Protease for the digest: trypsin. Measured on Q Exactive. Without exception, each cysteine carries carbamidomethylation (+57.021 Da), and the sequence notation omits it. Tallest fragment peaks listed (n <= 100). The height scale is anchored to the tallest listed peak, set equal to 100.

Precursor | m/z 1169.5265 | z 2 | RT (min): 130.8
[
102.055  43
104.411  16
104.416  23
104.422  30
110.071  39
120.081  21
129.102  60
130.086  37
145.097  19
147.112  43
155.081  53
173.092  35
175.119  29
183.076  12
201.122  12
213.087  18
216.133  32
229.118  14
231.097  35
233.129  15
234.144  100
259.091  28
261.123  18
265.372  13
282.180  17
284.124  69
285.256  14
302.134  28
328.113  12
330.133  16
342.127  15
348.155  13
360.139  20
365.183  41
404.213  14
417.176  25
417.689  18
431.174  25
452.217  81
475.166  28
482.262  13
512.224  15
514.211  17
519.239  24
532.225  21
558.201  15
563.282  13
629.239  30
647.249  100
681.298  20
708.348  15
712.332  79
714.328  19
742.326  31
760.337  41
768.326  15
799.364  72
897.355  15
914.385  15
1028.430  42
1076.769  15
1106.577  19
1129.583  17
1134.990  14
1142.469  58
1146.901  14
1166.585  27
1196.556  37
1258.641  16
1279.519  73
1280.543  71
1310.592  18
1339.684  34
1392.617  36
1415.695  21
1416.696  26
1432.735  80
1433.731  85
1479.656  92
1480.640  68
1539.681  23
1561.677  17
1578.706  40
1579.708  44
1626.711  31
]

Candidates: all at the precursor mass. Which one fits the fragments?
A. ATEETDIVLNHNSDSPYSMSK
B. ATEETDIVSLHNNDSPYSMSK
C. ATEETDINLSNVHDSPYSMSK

Select B (ATEETDIVSLHNNDSPYSMSK). Tally of matched b and y ions: 17 for A, 22 for B and 16 for C.

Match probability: 0.99
Identified fragments: imm E (102.055), imm H (110.071), y1-H2O (129.102), y1-NH3 (130.086), a2 (145.097), y1 (147.112), b2-H2O (155.081), b2 (173.092), internal SL (201.122), internal TE-H2O (213.087), y2-H2O (216.133), internal DI (229.118), internal TE (231.097), internal PY-CO (233.129), y2 (234.144), internal EE (259.091), internal PY (261.123), b3-H2O (284.124), b3 (302.134), internal TEE-H2O (342.127), y3-NH3 (348.155), internal TEE (360.139), y3 (365.183), b4 (431.174), y4 (452.217), internal EETD (475.166), b5-H2O (514.211), b5 (532.225), b6-H2O (629.239), b6 (647.249), y6 (712.332), b7-H2O (742.326), b7 (760.337), y7 (799.364), y8-NH3 (897.355), y8 (914.385), y9 (1028.430), y10 (1142.469), b11 (1196.556), y11 (1279.519), y12 (1392.617), y13 (1479.656), b14 (1539.681), y14-NH3 (1561.677), y14 (1578.706), y14 iso1 (1579.708), b15 (1626.711)